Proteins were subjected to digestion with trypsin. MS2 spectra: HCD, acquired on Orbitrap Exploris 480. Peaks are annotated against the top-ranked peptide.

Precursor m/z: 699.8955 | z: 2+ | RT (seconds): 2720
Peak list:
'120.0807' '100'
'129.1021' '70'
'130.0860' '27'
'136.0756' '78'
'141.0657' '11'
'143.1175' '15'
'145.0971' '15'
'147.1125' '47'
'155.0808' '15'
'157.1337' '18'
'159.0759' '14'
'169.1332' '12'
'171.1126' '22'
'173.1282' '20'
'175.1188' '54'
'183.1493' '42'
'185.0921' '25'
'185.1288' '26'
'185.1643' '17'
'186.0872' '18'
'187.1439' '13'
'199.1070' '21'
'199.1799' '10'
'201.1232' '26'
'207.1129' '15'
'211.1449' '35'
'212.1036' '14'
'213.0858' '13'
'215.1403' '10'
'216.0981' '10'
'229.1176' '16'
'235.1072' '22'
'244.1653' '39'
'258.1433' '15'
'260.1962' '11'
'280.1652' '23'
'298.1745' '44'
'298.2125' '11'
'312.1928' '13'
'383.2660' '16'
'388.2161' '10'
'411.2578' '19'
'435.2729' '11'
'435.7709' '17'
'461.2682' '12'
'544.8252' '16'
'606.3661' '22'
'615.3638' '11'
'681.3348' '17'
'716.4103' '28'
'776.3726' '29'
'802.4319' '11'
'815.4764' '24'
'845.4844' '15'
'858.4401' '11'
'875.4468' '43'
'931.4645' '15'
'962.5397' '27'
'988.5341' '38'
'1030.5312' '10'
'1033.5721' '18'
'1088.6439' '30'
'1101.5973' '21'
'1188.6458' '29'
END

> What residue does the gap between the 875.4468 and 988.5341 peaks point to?
The gap comes to 113.0873. The residue that fits is leucine or isoleucine (L/I), residue mass 113.0841.

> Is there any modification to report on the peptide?
Modifications to report: none.

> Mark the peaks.
147.1125 = y1; 461.2682 = y4; 776.3726 = y7; 875.4468 = y8; 988.5341 = y9; 1101.5973 = y10; 1188.6458 = y11; 211.1449 = b2; 298.1745 = b3; 411.2578 = b4; 129.1021 = y1-H2O; 130.0860 = y1-NH3; 258.1433 = y2-NH3; 280.1652 = b3-H2O; 183.1493 = a2; 383.2660 = a4

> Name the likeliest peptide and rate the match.
LPSILVDEASVQK (0.99)

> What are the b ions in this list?
b2, b3 and b4.

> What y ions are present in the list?
y1, y4, y7, y8, y9, y10 and y11.